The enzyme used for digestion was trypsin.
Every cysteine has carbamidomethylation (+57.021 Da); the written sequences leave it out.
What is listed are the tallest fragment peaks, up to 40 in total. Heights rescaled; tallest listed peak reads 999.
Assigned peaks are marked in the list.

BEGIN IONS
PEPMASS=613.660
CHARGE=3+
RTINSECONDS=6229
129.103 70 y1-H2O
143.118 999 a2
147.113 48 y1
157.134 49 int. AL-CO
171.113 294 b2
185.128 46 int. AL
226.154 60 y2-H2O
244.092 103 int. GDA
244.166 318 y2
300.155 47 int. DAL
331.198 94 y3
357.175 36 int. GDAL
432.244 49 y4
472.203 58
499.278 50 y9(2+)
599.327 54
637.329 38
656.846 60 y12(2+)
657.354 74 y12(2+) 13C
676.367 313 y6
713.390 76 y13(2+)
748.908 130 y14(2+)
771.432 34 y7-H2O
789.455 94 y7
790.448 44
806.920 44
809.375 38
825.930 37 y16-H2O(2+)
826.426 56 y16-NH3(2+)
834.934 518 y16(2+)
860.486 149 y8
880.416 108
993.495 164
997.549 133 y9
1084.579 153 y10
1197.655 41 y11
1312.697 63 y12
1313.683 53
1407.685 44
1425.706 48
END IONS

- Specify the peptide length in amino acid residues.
  The peptide is 18 residues long.

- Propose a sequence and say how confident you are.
  AVGDALDLSHALPFTSPK - high